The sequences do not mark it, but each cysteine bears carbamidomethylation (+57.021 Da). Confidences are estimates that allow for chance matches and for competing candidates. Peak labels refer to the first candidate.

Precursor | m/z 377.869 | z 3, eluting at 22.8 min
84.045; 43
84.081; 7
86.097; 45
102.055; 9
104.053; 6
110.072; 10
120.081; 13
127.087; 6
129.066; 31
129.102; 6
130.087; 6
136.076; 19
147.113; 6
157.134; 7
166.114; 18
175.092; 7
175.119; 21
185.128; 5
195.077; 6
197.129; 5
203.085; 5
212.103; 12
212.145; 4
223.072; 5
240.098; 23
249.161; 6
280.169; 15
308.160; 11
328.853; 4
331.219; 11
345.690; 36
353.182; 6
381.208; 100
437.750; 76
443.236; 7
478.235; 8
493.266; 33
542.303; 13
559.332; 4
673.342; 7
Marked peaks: 175.119: y1; 331.219: y2; 166.114: y2 2+; 559.332: y4; 280.169: y4 2+; 345.690: y5 2+; 381.208: y6 2+; 437.750: y7 2+; 443.236: y3-NH3; 542.303: y4-NH3; 673.342: y5-NH3; 493.266: y8-NH3 2+; 240.098: b2-H2O; 353.182: b3-H2O; 102.055: a1; 157.134: internal-LA-CO; 175.092: internal-AM-CO; 185.128: internal-LA; 203.085: internal-AM; 84.045: E-H2O immonium; 86.097: L/I immonium; 104.053: M immonium
Candidate sequences:
- EQLAMVERR 99%
PTMs: none
Chemical formula: C46H82N16O15S
Theoretical neutral mass: 1130.5866 Da
Measured neutral mass: 1130.585 Da
Order not shown by the fragments: E1-Q2, V6-E7

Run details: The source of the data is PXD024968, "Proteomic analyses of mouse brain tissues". The sample under study is from Mus musculus. The protein sample was treated with trypsin for digestion. Spectra were acquired by HCD fragmentation; the instrument was Q Exactive HF.